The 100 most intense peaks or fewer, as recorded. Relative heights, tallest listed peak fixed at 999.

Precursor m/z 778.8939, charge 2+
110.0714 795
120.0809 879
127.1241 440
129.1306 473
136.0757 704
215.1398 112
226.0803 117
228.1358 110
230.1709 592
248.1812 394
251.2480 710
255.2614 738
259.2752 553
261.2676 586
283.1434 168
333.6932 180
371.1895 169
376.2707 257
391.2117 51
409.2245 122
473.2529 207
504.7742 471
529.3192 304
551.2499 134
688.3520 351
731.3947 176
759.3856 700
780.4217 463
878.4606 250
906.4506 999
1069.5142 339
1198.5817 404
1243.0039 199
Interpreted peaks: 120.08 = Imm-F | 127.12 = reporter | 129.13 = reporter | 136.08 = Imm-Y | 228.14 = y(2)-H2O | 230.17 = tag ion | 473.25 = b(2) | 688.35 = b(4) | 759.39 = b(5) | 878.46 = a(6) | 906.45 = b(6) | 1069.51 = b(7) | 1198.58 = b(8)
Call: [+229.1629]-DQQSAFYEILN - confident
Modifications: a TMT 6/10/11-plex tag on the N-terminus | Molecular formula: C67[13C]4H106N15[15N]O23 | Calculated mass: 1555.7721 Da | Precursor mass error: +0.7 ppm | Backbone bonds with an ion: 6 of 10 | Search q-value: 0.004 | Species: Staphylococcus aureus | Measured neutral mass: 1555.773 Da | Cleavage: one end was not made by the enzyme

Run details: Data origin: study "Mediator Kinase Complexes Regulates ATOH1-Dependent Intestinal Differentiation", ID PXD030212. organism=Mus musculus. Sample conditions: material: small intestinal organoids. For digestion, trypsin was used. Data acquired on Orbitrap Exploris 480.